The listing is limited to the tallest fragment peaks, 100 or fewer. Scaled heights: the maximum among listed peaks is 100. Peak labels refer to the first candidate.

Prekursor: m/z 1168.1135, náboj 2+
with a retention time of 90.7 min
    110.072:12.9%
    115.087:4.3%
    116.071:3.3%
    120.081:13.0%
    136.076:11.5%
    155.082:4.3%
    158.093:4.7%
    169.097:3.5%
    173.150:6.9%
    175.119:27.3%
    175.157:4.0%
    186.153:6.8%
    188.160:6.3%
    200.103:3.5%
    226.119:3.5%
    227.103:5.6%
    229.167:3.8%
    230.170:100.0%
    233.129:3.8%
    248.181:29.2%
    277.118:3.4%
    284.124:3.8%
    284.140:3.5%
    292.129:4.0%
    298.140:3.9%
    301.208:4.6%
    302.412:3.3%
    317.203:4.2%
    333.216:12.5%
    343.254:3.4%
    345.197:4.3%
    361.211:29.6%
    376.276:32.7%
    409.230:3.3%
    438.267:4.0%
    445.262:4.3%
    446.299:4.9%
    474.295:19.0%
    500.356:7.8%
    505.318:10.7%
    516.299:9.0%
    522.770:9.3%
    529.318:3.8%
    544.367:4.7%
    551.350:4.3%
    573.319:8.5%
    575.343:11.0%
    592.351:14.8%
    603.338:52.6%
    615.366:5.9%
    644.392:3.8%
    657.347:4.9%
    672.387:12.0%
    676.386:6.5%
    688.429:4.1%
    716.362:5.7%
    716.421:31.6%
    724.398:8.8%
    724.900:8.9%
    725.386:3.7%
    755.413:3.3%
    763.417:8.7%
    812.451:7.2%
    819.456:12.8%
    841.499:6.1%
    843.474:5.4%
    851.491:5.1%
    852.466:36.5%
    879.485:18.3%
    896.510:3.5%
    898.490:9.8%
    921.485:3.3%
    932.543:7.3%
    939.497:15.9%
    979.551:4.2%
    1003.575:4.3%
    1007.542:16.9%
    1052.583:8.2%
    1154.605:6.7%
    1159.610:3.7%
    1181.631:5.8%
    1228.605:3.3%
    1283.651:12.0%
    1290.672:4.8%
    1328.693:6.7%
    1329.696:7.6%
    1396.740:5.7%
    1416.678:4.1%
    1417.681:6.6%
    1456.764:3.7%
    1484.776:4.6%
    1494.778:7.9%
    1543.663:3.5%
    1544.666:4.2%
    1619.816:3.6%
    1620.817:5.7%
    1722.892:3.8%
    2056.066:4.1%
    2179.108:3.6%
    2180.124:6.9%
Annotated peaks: 376.28 -> y1 +K(+229.16), 505.32 -> y2 +E, 592.35 -> y3 +S, 755.41 -> y4 +Y, 852.47 -> y5 +P, 939.50 -> y6 +S, 1052.58 -> y7 +L, 1181.63 -> y8 +E, 1328.69 -> y9 +F, 1456.76 -> y10 +Q, 1619.82 -> y11 +Y, 361.21 -> b1 +(+229.16)-M, 474.30 -> b2 +L, 603.34 -> b3 +E, 716.42 -> b4 +L, 879.49 -> b5 +Y, 1007.54 -> b6 +Q, 1154.61 -> b7 +F, 1283.65 -> b8 +E, 1396.74 -> b9 +L, 921.49 -> y6-H2O, 333.22 -> a1, 446.30 -> a2, 575.34 -> a3, 688.43 -> a4, 851.49 -> a5, 979.55 -> a6, 1159.61 -> parent-NH3++, 277.12 -> internal FE, 292.13 -> internal YQ, 120.08 -> imm F, 136.08 -> imm Y, 230.17 -> intact tag, 1329.70 -> y9 isotope, 1620.82 -> y11 isotope
Candidate sequences:
#1 (+229.16)-MLELYQFELSPYSEK(+229.16) (prob. 0.99)
Modifications: a TMT 6/10/11-plex tag on the N-terminus and a TMT 6/10/11-plex tag on K15; Calculated mass: 2334.2223 Da; Share of listed intensity explained: 57%; Backbone bonds with an ion: 14 of 14; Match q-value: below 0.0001; Order not shown by the fragments: none

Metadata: The analysed material came from Synechococcus elongatus PCC 7942 = FACHB-805. Sample details: strain: PCC 7942; method: TMT labelling, nanoLC-MS/MS Q Exactive HF-X, HCD DDA; mixed conditions: uninduced, 2 h induced, 4 h induced degron system (3 replicates each). Digestion was done with trypsin.